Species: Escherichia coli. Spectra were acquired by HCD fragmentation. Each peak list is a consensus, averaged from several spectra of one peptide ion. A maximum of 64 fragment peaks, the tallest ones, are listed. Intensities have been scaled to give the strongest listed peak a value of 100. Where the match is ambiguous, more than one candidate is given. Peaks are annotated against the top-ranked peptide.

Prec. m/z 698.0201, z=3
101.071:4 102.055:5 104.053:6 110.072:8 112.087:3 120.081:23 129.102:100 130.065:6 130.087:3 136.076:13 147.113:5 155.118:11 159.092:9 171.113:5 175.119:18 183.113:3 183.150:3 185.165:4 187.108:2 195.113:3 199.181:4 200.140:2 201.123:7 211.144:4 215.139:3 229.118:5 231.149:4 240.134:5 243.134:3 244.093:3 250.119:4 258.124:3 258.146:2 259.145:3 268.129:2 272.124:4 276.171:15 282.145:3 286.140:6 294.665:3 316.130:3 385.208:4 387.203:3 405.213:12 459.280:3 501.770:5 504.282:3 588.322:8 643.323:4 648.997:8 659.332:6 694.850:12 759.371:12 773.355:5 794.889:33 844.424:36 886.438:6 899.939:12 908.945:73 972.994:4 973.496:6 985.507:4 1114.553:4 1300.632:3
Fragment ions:
175.12,y(1)
459.28,y(3)
588.32,y(4)
294.67,y(4)^2+
501.77,y(8)^2+
659.33,y(10)^2+
694.85,y(11)^2+
759.37,y(12)^2+
794.89,y(13)^2+
844.42,y(14)^2+
908.95,y(15)^2+
972.99,y(16)^2+
649.00,y(16)^3+
276.17,b(2)
405.21,b(3)
504.28,b(4)
773.36,y(6)-NH3
886.44,y(7)-NH3
985.51,y(8)-NH3
1114.55,y(9)-NH3
1300.63,y(10)-NH3
899.94,y(15)-H2O^2+
259.15,b(2)-NH3
387.20,b(3)-H2O
643.32,b(11)-NH3^2+
171.11,int VA
183.11,int LS-H2O
201.12,int LS
229.12,int EV
240.13,int KE-H2O
258.12,int AW
258.15,int KE
272.12,int AEA
316.13,int WE
101.07,Q immonium
102.06,E immonium
112.09,R-NH3 immonium
120.08,F immonium
159.09,W immonium
973.50,y(16)^2+ 13C
Proposed sequence: FKEVAEAWEVLSDEQRR [confident]
PTMs: none
Formula: C92H142N26O30
Theoretical neutral mass: 2091.0385 Da
Bond coverage: 11 of 16
Organism: Escherichia coli
Residues whose order the peaks leave open: W8-E9, V10-D13, Q15-R16